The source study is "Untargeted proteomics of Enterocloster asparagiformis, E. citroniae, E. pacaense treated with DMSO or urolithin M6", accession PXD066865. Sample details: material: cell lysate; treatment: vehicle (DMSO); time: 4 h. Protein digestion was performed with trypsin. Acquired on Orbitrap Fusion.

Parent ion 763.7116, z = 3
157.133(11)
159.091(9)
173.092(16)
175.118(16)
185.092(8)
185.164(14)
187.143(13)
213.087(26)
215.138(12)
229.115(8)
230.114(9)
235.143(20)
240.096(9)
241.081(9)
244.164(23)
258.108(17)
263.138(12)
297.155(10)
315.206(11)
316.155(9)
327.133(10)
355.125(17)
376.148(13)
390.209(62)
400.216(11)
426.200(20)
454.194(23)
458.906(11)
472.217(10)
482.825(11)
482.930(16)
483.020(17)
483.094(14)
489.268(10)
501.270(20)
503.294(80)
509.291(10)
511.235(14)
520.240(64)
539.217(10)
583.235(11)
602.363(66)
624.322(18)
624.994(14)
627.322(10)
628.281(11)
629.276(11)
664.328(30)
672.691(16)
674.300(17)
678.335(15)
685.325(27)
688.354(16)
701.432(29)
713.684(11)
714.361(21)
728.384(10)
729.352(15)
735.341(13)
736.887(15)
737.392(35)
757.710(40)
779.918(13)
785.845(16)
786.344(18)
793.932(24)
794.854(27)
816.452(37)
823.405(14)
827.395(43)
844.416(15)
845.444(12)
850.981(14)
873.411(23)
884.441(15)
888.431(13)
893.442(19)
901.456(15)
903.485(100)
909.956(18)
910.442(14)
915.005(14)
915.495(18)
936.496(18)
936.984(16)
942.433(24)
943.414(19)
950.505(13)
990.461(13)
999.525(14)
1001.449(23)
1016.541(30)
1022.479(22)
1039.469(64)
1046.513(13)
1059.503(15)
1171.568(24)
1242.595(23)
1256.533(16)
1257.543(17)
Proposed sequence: QENVEGKTEEEISDVVIGTGR
Reliability: very high
Molecular formula: C94H157N27O39
Error: -0.1 ppm
Bond coverage: 10 of 20
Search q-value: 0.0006
Stretches of unproven order: Q1-E2, N3-V4, G6-I12, G18-G20
Labelled peaks:
903.485 → y9+
503.294 → y5+
602.363 → y6+
390.209 → y4+
757.710 → precursor-H2O+++
816.452 → y8+
701.432 → y7+
794.854 → b14++
454.194 → b4-NH3+
786.344 → b14-NH3++
909.956 → y17++
355.125 → b3-NH3+
1257.543 → b11-NH3+ 13C
258.108 → b2+
175.118 → y1+
785.845 → b14-H2O++
1256.533 → b11-NH3+
901.456 → y17-NH3++
845.444 → y16++
400.216 → y8-NH3++
583.235 → b5-NH3+
628.281 → b11-H2O++
241.081 → b2-NH3+
230.114 → a2+
240.096 → b2-H2O+